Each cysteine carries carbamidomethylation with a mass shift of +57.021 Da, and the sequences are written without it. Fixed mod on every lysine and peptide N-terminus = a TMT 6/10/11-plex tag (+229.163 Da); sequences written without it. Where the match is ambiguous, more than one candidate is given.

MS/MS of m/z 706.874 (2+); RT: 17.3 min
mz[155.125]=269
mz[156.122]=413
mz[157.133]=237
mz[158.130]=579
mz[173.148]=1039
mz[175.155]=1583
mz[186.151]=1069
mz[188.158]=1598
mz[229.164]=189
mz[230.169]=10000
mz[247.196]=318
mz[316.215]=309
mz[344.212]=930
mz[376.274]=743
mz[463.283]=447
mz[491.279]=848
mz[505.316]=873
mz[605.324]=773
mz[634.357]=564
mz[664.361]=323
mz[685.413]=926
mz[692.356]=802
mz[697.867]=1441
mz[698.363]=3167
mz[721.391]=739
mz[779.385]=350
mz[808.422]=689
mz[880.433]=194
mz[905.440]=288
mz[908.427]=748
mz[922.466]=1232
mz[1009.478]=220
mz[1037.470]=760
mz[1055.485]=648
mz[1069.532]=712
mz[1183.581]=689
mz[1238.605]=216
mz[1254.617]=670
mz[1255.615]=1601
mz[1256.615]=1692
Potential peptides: {"NFNSSEEK": "99%"}
Modifications: only the fixed ones
Formula: C55[13C]8H99N13[15N]2O21
Share of listed intensity explained: 66%
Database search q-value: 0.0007
Source protein: PsbP domain-containing protein (HaLaN_28814, A0A6A0AB45)
Neutral mass: 1411.733 Da
Annotation: [(230.169, "intact tag"), (698.363, "precursor-NH3++"), (697.867, "precursor-H2O++"), (922.466, "y6"), (344.212, "b1"), (505.316, "y2"), (491.279, "b2"), (692.356, "b4"), (605.324, "b3"), (1037.470, "b7"), (908.427, "b6"), (376.274, "y1"), (721.391, "y4"), (1069.532, "y7"), (808.422, "y5"), (634.357, "y3"), (463.283, "a2"), (779.385, "b5"), (664.361, "a4"), (316.215, "a1"), (905.440, "y6-NH3"), (1009.478, "a7"), (880.433, "a6")]

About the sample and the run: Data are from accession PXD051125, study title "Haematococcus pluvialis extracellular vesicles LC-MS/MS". Sample details: organism: Haematococcus pluvialis; material: extracellular vesicles from culture medium; treatment: high light (350 µmol/m2/s) and sodium acetate (45 mM) stress; extract: exosome protein extraction kit, tryptic peptides; method: TMT labelling, HPLC fractionation, LC-MS/MS. The protein sample was treated with trypsin for digestion.